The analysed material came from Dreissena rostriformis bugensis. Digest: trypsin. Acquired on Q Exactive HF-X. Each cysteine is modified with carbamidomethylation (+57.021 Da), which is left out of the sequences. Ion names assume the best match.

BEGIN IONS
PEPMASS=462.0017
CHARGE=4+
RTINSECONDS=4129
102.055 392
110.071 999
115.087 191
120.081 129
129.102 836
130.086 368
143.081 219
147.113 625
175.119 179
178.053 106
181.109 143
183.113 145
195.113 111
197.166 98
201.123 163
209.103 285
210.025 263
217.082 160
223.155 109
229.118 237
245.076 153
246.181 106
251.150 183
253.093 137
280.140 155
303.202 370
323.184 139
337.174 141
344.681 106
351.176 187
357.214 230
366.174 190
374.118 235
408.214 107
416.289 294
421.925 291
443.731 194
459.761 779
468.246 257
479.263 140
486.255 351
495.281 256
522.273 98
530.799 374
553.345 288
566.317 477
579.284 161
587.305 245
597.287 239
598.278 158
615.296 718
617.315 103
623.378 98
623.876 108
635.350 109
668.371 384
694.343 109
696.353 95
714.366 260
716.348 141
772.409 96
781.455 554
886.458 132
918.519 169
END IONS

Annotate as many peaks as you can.
147.11	y(1) +K
246.18	y(2) +V
303.20	y(3) +G
416.29	y(4) +L
553.35	y(5) +H
668.37	y(6) +D
781.46	y(7) +L
918.52	y(8) +H
459.76	y(8)²⁺
495.28	y(9)²⁺ +A
530.80	y(10)²⁺ +A
566.32	y(11)²⁺ +A
357.21	b(3) +KLD
486.26	b(4) +E
615.30	b(5) +E
714.37	b(6) +V
129.10	y(1)-H2O
130.09	y(1)-NH3
468.25	b(4)-H2O
597.29	b(5)-H2O
696.35	b(6)-H2O
587.31	a(5)
115.09	int AA-CO
143.08	int AA
181.11	int AH-CO
201.12	int LD-CO
209.10	int AH
217.08	int DE-CO
223.16	int HL-CO
229.12	int LD
245.08	int DE
251.15	int HL
253.09	int DH
280.14	int AAH
351.18	int AAAH
366.17	int HLD
374.12	int DEE
479.26	int LDHL
102.06	imm E
110.07	imm H

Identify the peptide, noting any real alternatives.
KLDEEVAAAHLDHLGVK
Probability correct: 99%